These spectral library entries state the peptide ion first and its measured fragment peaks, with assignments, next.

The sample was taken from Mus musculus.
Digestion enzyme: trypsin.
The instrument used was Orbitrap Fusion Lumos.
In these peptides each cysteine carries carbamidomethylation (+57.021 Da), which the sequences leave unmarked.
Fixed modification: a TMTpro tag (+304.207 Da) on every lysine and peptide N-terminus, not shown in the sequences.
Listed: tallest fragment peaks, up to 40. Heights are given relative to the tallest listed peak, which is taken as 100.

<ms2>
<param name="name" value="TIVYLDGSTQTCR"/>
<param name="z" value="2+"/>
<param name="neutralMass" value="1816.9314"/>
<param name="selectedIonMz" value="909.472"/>
<x>110.071 136.075 158.092 175.119 212.103 230.170 262.085 305.214 318.123 335.149 362.236 378.267 388.251 406.262 418.298 419.170 436.197 491.351 501.335 519.346 590.419 618.414 665.302 765.330 781.477 791.345 792.330 809.356 924.382 1009.586 1037.465 1200.529 1299.597 1412.681 1513.729 1588.767 1616.787 1643.792 1657.800 1661.814</x>
<height>3.3 5.9 3.7 12.9 3.4 10.2 4.0 9.3 10.2 4.8 3.5 6.7 4.5 27.0 3.6 8.0 4.3 5.8 5.0 17.2 3.7 18.6 3.4 7.8 13.6 7.0 4.6 100.0 7.9 5.7 3.9 15.1 7.6 7.3 3.4 5.2 7.0 23.5 15.7 77.8</height>
<ion>"" "imm. Y" "y1-17" "y1" "" "" "int. TC" "cleaved tag" "y2-17" "y2" "" "a1" "" "b1" "" "y3-17" "y3" "a2" "b2-18" "b2" "a3" "b3" "y5" "" "b4" "y7-18" "y7-17" "y7" "y8" "b6" "y9" "y10" "y11" "y12" "" "" "" "" "" ""</ion>
</ms2>
Reliability: 0.99

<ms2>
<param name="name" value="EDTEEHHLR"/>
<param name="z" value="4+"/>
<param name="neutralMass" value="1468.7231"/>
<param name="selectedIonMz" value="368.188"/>
<x>110.071 115.086 136.076 139.050 144.065 158.092 175.119 181.061 199.071 203.102 221.103 223.155 227.066 230.170 239.114 248.193 249.098 267.108 275.125 288.203 305.214 322.240 323.225 347.236 348.220 370.199 378.140 378.267 383.214 386.157 408.235 425.261 451.320 479.326 487.204 501.292 515.199 562.320 592.410 712.442</x>
<height>100.0 6.4 11.9 8.6 9.5 10.4 35.3 35.3 12.5 8.4 10.6 11.4 7.7 10.0 7.5 20.3 8.1 8.8 10.3 17.1 36.2 9.9 20.6 30.2 10.5 6.9 10.9 6.4 6.3 6.5 11.0 25.2 14.3 9.5 7.1 14.5 8.3 8.9 11.9 8.8</height>
<ion>"imm. H" "" "" "" "" "y1-17" "y1" "" "" "" "" "" "" "" "" "" "" "" "" "y2" "cleaved tag" "" "" "" "" "" "" "" "" "" "y3-17" "y3" "" "" "" "" "" "y4" "" ""</ion>
</ms2>
Reliability: 0.99

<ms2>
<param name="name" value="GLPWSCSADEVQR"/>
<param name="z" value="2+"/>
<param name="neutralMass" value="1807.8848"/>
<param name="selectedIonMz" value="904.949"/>
<x>158.092 159.091 175.118 230.170 245.076 248.069 256.144 268.140 269.124 284.139 286.150 303.177 305.214 334.240 362.235 371.170 402.245 434.133 447.324 475.319 513.277 531.288 646.313 717.351 730.456 758.451 804.297 804.384 933.339 964.413 1051.445 1237.526 1317.553 1334.577 1447.662 1579.726 1635.743 1648.754 1652.767 1808.887</x>
<height>4.5 5.1 25.2 11.7 5.1 4.7 12.7 4.2 5.7 15.4 12.2 5.6 6.6 5.3 57.8 9.1 16.3 4.4 27.0 41.7 6.2 66.4 5.1 4.6 5.4 6.2 12.6 6.7 6.0 5.1 15.1 6.1 5.9 46.1 4.2 5.1 22.6 16.8 100.0 15.2</height>
<ion>"y1-17" "imm. W" "y1" "" "int. DE" "int. SC" "int. PW-28" "" "" "int. PW" "y2-17" "y2" "cleaved tag" "a1" "b1" "int. PWS" "y3" "int. CSAD" "a2" "b2" "y4-18" "y4" "y5" "y6" "a4" "b4" "" "y7" "" "y8" "y9" "y10" "y11-17" "y11" "y12" "" "" "" "" "precursor"</ion>
</ms2>
Reliability: 0.99